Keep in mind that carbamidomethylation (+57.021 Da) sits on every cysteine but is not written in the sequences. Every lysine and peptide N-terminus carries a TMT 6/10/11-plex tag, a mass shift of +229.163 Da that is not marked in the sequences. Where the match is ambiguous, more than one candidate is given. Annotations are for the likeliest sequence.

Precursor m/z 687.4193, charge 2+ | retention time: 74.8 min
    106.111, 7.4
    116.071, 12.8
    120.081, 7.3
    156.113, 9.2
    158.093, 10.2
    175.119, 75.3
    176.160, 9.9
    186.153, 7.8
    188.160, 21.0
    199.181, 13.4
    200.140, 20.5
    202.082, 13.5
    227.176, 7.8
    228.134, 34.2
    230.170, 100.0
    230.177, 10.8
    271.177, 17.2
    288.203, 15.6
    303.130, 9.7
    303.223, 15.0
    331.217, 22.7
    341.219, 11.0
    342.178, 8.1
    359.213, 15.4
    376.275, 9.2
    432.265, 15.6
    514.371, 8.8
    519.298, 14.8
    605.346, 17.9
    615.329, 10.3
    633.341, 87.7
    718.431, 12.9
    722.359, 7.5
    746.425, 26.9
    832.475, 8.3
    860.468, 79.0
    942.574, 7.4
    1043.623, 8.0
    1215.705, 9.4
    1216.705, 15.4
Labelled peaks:
ion	m/z
y1 +R	175.12
y2 +I	288.20
y4 +IL	514.37
y8	942.57
y9 +T	1043.62
b1 +T	331.22
b2 +T	432.27
b3 +S	519.30
b4 +N	633.34
b5 +I	746.43
b6 +N	860.47
y1-NH3	158.09
y2-NH3	271.18
b4-H2O	615.33
a1	303.22
a4	605.35
a5	718.43
a6	832.48
IL-CO internal	199.18
NI-CO internal	200.14
SN internal	202.08
IL internal	227.18
NI internal	228.13
TSN internal	303.13
INI internal	341.22
NIN internal	342.18
tag ion	230.17
Interpretation: TTSNINILIR (0.99)
Modified residues: only the fixed ones; Elemental formula: C57[13C]4H109N16[15N]O18; Error: -0.0 ppm; Bond coverage: 8 of 9; Protein match: Apoptosis inhibitor 5 homolog (cass, Q9V431); Residues: 421-430; Neutral mass: 1372.824 Da

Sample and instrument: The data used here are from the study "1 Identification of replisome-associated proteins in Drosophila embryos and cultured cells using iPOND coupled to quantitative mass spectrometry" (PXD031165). Sample organism: Drosophila melanogaster. Sample conditions: material: whole embryos; time: 3-5 h after egg laying (post-MZT); extract: iPOND streptavidin pull-down of EdU-labelled nascent chromatin; multiplexed conditions: EdU pulse and thymidine chase replicates. Enzyme used for proteolysis: trypsin. The fragmentation method was HCD.